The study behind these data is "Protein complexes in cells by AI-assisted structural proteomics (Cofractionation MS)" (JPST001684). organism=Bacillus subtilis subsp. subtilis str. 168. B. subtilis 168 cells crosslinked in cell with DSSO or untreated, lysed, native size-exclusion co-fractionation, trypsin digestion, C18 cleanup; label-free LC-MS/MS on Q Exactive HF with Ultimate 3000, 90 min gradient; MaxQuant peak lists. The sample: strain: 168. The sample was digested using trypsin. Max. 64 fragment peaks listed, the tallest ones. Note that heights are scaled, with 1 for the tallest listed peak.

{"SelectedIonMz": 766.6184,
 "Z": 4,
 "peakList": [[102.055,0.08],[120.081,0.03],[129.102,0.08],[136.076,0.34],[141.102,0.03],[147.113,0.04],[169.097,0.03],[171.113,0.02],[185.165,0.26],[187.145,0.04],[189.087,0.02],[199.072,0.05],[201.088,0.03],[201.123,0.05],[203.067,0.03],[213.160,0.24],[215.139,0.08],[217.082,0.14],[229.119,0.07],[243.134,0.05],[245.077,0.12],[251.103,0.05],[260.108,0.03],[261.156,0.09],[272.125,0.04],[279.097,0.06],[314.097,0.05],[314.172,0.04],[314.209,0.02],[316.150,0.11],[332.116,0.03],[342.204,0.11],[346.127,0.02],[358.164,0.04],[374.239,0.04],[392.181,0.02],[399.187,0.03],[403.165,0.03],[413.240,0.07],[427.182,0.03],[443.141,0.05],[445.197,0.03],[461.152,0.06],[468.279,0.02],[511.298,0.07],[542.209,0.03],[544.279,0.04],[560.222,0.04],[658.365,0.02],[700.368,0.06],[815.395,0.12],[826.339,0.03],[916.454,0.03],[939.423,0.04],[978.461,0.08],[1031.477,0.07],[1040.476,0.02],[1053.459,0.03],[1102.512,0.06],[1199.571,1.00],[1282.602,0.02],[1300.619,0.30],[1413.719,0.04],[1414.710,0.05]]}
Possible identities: {"VLEAMGVDYIDESEVLTPADEEFHLNK": "99%"}
PTMs: none | Molecular formula: C135H207N31O48S | Calculated monoisotopic mass: 3062.4430 Da | Mass error: +0.5 ppm | Intensity explained: 91% | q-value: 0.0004 | Protein: Pyridoxal 5'-phosphate synthase subunit PdxS (pdxS, P37527) | Position in protein: 92-118 | Taxon: Bacillus subtilis | Neutral mass: 3062.444 Da | Stretches of unproven order: V1-L2, G6-V7, I10-V15
Annotation: E immonium = 102.055 | F immonium = 120.081 | y1-H2O = 129.102 | Y immonium = 136.076 | internal-PA-CO = 141.102 | y1 = 147.113 | internal-PA = 169.097 | a2 = 185.165 | internal-LT-CO = 187.145 | internal-ES-CO = 189.087 | internal-ES-H2O = 199.072 | internal-EA = 201.088 | internal-ID-CO = 201.123 | b2 = 213.160 | internal-LT = 215.139 | internal-ES = 217.082 | internal-ID = 229.119 | internal-LE = 243.134 | internal-DE = 245.077 | internal-DY-CO = 251.103 | internal-AMG = 260.108 | y2 = 261.156 | internal-GVD = 272.125 | internal-DY = 279.097 | internal-LEA = 314.172 | a3 = 314.209 | internal-SEV = 316.150 | b3 = 342.204 | internal-ESE = 346.127 | y3 = 374.239 | internal-DYI = 392.181 | internal-MGVD = 403.165 | b4 = 413.240 | internal-IDES = 445.197 | internal-DESE = 461.152 | y4 = 511.298 | internal-PADEE = 542.209 | b5 = 544.279 | y5 = 658.365 | b7 = 700.368 | b8 = 815.395 | y7 = 916.454 | b9 = 978.461 | y8 = 1031.477 | y9 = 1102.512 | y10 = 1199.571 | y11-H2O = 1282.602 | y11 = 1300.619 | y12 = 1413.719 | y12 iso1 = 1414.710